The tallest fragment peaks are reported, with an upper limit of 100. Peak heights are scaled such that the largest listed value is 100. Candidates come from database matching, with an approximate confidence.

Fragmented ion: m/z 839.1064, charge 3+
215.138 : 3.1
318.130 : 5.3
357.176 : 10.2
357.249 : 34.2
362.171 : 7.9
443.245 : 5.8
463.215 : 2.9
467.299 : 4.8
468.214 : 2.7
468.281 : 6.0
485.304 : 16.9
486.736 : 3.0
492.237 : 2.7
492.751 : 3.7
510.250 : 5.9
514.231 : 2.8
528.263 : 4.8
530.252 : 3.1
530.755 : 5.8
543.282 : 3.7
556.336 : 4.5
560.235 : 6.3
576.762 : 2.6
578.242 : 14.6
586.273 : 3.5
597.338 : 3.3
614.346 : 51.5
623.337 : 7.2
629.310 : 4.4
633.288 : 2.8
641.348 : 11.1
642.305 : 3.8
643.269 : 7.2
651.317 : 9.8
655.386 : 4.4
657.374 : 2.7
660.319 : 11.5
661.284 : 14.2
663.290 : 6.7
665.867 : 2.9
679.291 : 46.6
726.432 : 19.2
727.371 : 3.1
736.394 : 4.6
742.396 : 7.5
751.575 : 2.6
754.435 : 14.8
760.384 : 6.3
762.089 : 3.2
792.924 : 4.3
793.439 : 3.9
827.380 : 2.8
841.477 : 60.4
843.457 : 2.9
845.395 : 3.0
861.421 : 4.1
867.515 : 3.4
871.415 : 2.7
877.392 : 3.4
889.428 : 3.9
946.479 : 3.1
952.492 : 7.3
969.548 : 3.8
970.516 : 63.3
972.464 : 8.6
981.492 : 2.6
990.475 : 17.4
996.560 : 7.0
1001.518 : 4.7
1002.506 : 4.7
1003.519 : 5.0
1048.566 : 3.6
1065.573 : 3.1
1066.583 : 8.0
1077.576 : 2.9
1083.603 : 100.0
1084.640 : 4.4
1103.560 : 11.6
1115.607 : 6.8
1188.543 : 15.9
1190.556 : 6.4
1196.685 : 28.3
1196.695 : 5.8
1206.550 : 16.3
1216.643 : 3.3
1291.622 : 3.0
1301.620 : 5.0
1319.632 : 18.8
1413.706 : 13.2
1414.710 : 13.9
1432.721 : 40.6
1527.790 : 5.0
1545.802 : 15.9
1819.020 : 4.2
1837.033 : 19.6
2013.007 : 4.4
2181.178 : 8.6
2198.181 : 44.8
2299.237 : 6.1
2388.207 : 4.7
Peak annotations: 1083.60 (y9); 970.52 (y8); 841.48 (y7); 614.35 (y5); 679.29 (b6); 2198.18 (y19); 1432.72 (b13); 357.25 (y3); 1196.69 (y10); 1837.03 (y16); 1319.63 (b12); 990.48 (b9); 485.30 (y4); 1206.55 (b11); 1188.54 (b11-H2O); 1545.80 (b14); 578.24 (b5); 661.28 (b6-H2O); 1414.71 (b13-H2O); 641.35 (PTLSEL internal); 357.18 (IEN internal); 972.46 (b9-H2O); 2181.18 (y19-NH3); 1066.58 (y9-NH3); 362.17 (TPY internal); 560.24 (b5-H2O); 2299.24 (y20); 468.28 (y4-NH3); 318.13 (b3); 1301.62 (b12-H2O); 1527.79 (b14-H2O); 528.26 (PTLSE internal); 467.30 (y4-H2O); 2013.01 (b18-H2O); 655.39 (y11++); 1819.02 (y16-H2O); 969.55 (y17++); 877.39 (b8); 215.14 (TL internal); 463.22 (TPYT internal)
Assignment: TDTPYTPTLSELIIENIEQPLK
Certainty: confident, 99%
Modifications: none; Formula: C113H183N25O39; Bond coverage: 14 of 21; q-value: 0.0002; Precursor neutral mass: 2514.297 Da; Order taken from the database: T1-D2, P4-Y5, P7-T8, S10-E11, N16-I17, P20-K22

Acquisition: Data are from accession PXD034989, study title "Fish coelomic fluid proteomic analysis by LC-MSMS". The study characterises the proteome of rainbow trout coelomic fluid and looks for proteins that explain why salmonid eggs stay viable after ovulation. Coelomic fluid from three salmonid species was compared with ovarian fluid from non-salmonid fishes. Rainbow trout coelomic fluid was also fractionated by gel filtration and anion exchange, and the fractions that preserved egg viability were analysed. The protease used was trypsin. The spectra were recorded on timsTOF Pro.